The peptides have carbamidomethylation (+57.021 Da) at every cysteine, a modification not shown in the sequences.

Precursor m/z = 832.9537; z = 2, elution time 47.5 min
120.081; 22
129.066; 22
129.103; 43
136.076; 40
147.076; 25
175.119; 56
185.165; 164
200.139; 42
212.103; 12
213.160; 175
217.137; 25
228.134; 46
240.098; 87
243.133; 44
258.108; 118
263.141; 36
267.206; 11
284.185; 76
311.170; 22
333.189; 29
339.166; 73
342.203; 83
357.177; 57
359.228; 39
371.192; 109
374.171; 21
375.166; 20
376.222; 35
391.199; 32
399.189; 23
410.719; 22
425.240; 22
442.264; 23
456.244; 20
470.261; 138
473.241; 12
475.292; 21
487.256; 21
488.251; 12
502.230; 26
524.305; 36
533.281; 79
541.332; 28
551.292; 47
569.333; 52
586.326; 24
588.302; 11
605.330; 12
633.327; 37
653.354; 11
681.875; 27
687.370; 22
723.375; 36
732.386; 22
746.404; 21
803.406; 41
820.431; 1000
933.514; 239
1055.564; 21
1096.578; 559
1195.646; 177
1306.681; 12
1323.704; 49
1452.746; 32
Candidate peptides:
1. VLEQVYLPGGYISAR	almost certain
Modifications: none
Monoisotopic mass: 1663.8934 Da
Precursor mass error: -0.3 ppm
Matched intensity: 83%
Bonds covered: 9 of 14
Protein's organism: Myxococcus xanthus
Observed mass: 1663.893 Da
Peak assignments: 175.12 [y1+]; 333.19 [y3+]; 723.38 [y7+]; 820.43 [y8+]; 410.72 [y8++]; 933.51 [y9+]; 1096.58 [y10+]; 1195.65 [y11+]; 1323.70 [y12+]; 1452.75 [y13+]; 213.16 [b2+]; 342.20 [b3+]; 470.26 [b4+]; 569.33 [b5+]; 732.39 [b6+]; 803.41 [y8-NH3+]; 1306.68 [y12-NH3+]; 653.35 [y12-H2O++]; 185.17 [a2+]; 442.26 [a4+]; 541.33 [a5+]; 200.14 [internal QV-CO]; 212.10 [internal PGG]; 228.13 [internal QV]; 240.10 [internal EQ-H2O]; 243.13 [internal LE]; 258.11 [internal EQ]; 263.14 [internal VY]; 339.17 [internal EQV-H2O]; 357.18 [internal EQV]; 371.19 [internal LEQ]; 375.17 [internal PGGY]; 376.22 [internal VYL]; 391.20 [internal QVY]; 488.25 [internal PGGYI]; 136.08 [imm. Y]

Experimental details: The sample originates from Myxococcus xanthus DK 1622. Sample details: strain: DK1622 derivative. Enzymatic digestion was performed using trypsin. Data acquired on Q Exactive.